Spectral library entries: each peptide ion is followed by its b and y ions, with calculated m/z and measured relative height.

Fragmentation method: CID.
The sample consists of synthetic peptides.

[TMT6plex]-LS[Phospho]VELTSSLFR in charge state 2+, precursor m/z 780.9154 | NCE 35
1386.712 / 13% <b10>; 1239.644 / 1% <b9>; 1218.577 / 11% <y10>; 1126.559 / 1% <b8>; 1051.578 / 100% <y9>; 952.510 / 62% <y8>; 851.448 / 19% <b5>; 823.467 / 54% <y7>;
738.364 / 88% <b4>; 710.383 / 79% <y6>; 609.792 / 7% <y10++>; 609.336 / 28% <y5>; 526.293 / 2% <y9++>; 522.303 / 15% <y4>; 510.253 / 15% <b2>; 476.759 / 3% <y8++>;
435.271 / 6% <y3>; 412.237 / 87% <y7++>; 355.695 / 1% <y6++>; 343.254 / 29% <b1>; 322.187 / 3% <y2>

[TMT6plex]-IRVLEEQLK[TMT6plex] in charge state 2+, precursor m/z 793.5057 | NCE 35
1243.757 / 7% <y8>; 1210.736 / 49% <b8>; 1097.652 / 31% <b7>; 1087.656 / 46% <y7>; 988.588 / 34% <y6>; 969.593 / 82% <b6>; 875.504 / 28% <y5>; 840.550 / 98% <b5>;
746.461 / 100% <y4>; 711.508 / 31% <b4>; 622.382 / 9% <y8++>; 617.418 / 75% <y3>; 605.871 / 9% <b8++>; 598.424 / 11% <b3>; 549.329 / 16% <b7++>; 544.332 / 3% <y7++>;
499.355 / 29% <b2>; 489.360 / 39% <y2>; 485.300 / 3% <b6++>; 420.779 / 2% <b5++>; 376.276 / 74% <y1>; 343.254 / 15% <b1>

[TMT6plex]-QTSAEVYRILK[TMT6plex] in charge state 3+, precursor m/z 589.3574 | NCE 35
1020.677 / 1% <y6>; 1008.520 / 7% <b7>; 921.608 / 3% <y5>; 845.457 / 33% <b6>; 746.388 / 78% <b5>; 704.922 / 74% <y10++>; 695.898 / 22% <b10++>; 654.398 / 14% <y9++>;
639.356 / 11% <b9++>; 617.346 / 14% <b4>; 610.882 / 6% <y8++>; 602.444 / 42% <y3>; 582.814 / 47% <b8++>; 575.363 / 17% <y7++>; 546.308 / 7% <b3>; 510.842 / 100% <y6++>;
489.360 / 51% <y2>; 461.308 / 4% <y5++>; 459.276 / 7% <b2>; 379.776 / 3% <y4++>; 376.276 / 39% <y1>; 358.229 / 15% <b1>

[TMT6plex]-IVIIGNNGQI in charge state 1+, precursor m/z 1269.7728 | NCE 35
1138.678 / 100% <b9>; 1010.620 / 25% <b8>; 953.598 / 44% <b7>; 927.526 / 4% <y9>; 839.555 / 32% <b6>; 828.457 / 5% <y8>; 725.512 / 25% <b5>; 715.373 / 11% <y7>;
668.491 / 92% <b4>; 602.289 / 2% <y6>; 555.407 / 85% <b3>; 442.323 / 42% <b2>

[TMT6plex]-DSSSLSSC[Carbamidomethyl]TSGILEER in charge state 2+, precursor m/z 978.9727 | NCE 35
1782.827 / 42% <b15>; 1653.784 / 58% <b14>; 1612.748 / 89% <y15>; 1525.716 / 37% <y14>; 1524.741 / 21% <b13>; 1438.684 / 37% <y13>; 1411.657 / 42% <b12>; 1351.652 / 32% <y12>;
1298.573 / 26% <b11>; 1241.552 / 16% <b10>; 1238.568 / 100% <y11>; 1154.520 / 21% <b9>; 1151.536 / 47% <y10>; 1064.504 / 21% <y9>; 1053.472 / 21% <b8>; 904.473 / 26% <y8>;
893.441 / 21% <b7>; 806.409 / 53% <b6>; 803.426 / 21% <y7>; 719.377 / 42% <b5>; 716.394 / 21% <y6>; 606.293 / 37% <b4>; 546.288 / 16% <y4>; 519.261 / 16% <b3>;
433.204 / 11% <y3>; 432.229 / 11% <b2>; 345.197 / 53% <b1>; 304.162 / 26% <y2>

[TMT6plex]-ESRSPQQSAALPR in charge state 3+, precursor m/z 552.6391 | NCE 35
1271.654 / 1% <b10>; 1054.564 / 4% <y10>; 967.532 / 11% <y9>; 870.479 / 2% <y8>; 742.421 / 28% <y7>; 741.399 / 10% <b12++>; 692.873 / 94% <b11++>; 689.378 / 1% <b4>;
649.352 / 51% <y12++>; 636.331 / 100% <b10++>; 614.362 / 26% <y6>; 602.346 / 3% <b3>; 600.812 / 23% <b9++>; 565.294 / 5% <b8++>; 527.330 / 17% <y5>; 521.778 / 8% <b7++>;
484.270 / 5% <y9++>; 457.748 / 8% <b6++>; 456.293 / 14% <y4>; 446.245 / 3% <b2>; 393.719 / 3% <b5++>; 385.256 / 8% <y3>; 371.714 / 2% <y7++>; 359.213 / 11% <b1>;
345.193 / 7% <b4++>; 301.677 / 15% <b3++>; 272.172 / 7% <y2>; 175.119 / 6% <y1>

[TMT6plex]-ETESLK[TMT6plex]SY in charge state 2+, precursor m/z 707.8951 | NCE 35
1056.578 / 10% <y7>; 955.530 / 4% <y6>; 826.487 / 11% <y5>; 789.419 / 4% <b5>; 739.455 / 3% <y4>; 676.335 / 100% <b4>; 626.371 / 27% <y3>; 617.358 / 20% <b7++>;
589.303 / 10% <b3>; 573.842 / 19% <b6++>; 460.260 / 3% <b2>; 359.213 / 6% <b1>